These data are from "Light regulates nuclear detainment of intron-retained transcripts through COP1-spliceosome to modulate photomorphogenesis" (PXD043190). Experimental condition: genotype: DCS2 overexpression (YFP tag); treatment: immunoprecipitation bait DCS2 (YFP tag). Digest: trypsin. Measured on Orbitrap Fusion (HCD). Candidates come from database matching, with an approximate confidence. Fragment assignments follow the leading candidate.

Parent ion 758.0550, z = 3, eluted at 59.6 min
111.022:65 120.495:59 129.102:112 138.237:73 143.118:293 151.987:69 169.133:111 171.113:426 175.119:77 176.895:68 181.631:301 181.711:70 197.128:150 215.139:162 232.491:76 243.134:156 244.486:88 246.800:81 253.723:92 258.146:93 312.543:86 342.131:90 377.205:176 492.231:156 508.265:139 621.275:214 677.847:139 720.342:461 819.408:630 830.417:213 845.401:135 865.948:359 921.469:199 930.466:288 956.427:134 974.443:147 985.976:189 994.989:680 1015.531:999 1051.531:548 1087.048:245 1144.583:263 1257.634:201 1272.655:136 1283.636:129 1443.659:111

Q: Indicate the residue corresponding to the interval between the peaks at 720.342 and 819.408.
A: The gap equals 99.066 and corresponds to valine (V), which has a residue mass of 99.068.

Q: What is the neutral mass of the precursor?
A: 2271.143 Da; that is (m/z − 1.00728) times 3.

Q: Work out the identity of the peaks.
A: 377.205 y3 +TEK, 492.231 y4 +D, 621.275 y5 +E, 720.342 y6 +V, 819.408 y7 +V, 1015.531 y9 +PV, 508.265 y9(2+), 1144.583 y10 +E, 865.948 y16(2+), 930.466 y17(2+) +E, 994.989 y18(2+) +E, 1051.531 y19(2+) +I, 1087.048 y20(2+) +A, 171.113 b2 +VA, 1257.634 b12, 677.847 b13(2+) +P, 129.102 y1-18, 258.146 y2-18, 921.469 y17-18(2+), 985.976 y18-18(2+), 143.118 a2, 169.133 int(PV-28), 197.128 int(PV), 215.139 int(IE-28), 243.134 int(IE)

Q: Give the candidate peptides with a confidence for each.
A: VAIEEASSVNKEPVVVEDTEK - secure, 99%

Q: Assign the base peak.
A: The peak at m/z 1015.531 is y9: the last 9 residues (PVVVEDTEK), charge 1+.

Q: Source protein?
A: Myosin-5 (XI-1, Q39160), residues 950 to 970; number of other genes with the same peptide: 3.